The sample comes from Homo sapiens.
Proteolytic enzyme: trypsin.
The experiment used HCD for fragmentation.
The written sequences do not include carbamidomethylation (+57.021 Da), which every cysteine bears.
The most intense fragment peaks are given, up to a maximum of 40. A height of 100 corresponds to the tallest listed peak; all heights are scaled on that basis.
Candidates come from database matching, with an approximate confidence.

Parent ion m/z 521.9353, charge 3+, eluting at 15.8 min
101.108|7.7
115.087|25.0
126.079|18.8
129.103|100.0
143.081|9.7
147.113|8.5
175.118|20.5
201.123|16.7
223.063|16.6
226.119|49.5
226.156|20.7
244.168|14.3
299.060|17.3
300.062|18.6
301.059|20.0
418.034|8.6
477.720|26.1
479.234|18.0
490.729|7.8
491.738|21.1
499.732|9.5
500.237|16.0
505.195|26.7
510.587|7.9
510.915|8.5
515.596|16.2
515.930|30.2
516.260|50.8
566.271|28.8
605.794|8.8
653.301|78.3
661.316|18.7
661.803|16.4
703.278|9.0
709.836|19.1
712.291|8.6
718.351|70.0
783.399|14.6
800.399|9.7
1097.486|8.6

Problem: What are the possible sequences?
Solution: KPQIDSNKSNNYR (99%)

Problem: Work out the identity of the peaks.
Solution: a1 (101.108), y1 (175.118), int(PQ) (226.119), b2 (226.156), y12^3 (479.234), y8^2 (491.738), precursor-18^3 (515.930), precursor-17^3 (516.260), y4 (566.271), y10^2 (605.794), y5 (653.301), y11-17^2 (661.316), y12-17^2 (709.836), y12^2 (718.351), b7 (783.399), y9 (1097.486)